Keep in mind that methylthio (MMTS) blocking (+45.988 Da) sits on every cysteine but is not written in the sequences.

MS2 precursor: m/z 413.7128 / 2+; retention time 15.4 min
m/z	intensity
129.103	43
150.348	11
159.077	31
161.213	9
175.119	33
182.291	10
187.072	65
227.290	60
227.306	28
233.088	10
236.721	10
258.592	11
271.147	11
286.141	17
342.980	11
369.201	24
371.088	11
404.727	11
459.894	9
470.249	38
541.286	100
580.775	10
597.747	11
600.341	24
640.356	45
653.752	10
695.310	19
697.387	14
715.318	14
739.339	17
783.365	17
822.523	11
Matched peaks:
159.077	a2
175.119	y1
187.072	b2
271.147	y5++
286.141	b3
369.201	y3
470.249	y4
541.286	y5
640.356	y6
Candidate peptides:
- GEVATGHR (0.99)
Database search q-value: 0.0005
Residues the ladder does not order: G1-E2, G6-H7

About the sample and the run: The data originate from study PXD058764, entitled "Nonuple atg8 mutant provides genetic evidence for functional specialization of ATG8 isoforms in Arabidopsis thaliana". Sample from Arabidopsis thaliana. Sample conditions: strain: Col-0; material: seedlings, 7-day-old; extract: streptavidin pull-down of biotinylated proteins, on-bead trypsin digest. Proteins were subjected to digestion with trypsin. Spectra were recorded on Orbitrap Exploris 480 using HCD fragmentation.